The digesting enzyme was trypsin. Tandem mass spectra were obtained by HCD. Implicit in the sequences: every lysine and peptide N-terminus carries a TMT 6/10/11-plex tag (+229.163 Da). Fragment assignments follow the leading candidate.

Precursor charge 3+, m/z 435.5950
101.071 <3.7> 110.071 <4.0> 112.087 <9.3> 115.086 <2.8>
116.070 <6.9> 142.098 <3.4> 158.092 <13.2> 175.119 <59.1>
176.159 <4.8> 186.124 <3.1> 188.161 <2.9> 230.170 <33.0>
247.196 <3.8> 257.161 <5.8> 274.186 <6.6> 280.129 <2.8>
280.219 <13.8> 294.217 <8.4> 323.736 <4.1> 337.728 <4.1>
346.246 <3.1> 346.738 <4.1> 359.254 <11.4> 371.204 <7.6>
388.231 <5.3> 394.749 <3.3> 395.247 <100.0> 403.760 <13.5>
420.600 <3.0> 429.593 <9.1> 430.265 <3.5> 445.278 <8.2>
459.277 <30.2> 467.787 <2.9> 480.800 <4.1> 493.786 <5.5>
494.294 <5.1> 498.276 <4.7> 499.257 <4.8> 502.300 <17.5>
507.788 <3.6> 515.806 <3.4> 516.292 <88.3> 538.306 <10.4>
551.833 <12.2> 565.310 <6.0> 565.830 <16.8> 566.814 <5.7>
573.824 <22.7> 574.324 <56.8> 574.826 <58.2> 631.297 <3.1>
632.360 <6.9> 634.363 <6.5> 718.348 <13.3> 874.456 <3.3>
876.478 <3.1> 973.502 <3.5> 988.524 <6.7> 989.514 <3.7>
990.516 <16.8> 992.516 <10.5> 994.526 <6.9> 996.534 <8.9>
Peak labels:
mz,ion
175.119,y1 +R
274.186,y2 +V
388.231,y3 +N
516.292,y4 +Q
718.348,y6 +SD
294.217,b1^2+ +K
337.728,b2^2+ +S
395.247,b3^2+ +D
459.277,b4^2+ +Q
565.830,b6^2+ +NV
158.092,y1-17
257.161,y2-17
371.204,y3-17
498.276,y4-18
499.257,y4-17
507.788,b5-17^2+
429.593,p-18^3+
101.071,Q immonium
112.087,R-17 immonium
230.170,tag ion
Candidate: KSDQNVR [strong, 90%]
Theoretical neutral mass: 1303.7614 Da
Intensity explained: 52%
Backbone bonds with an ion: 6 of 6
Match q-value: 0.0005
Residues whose order the peaks leave open: none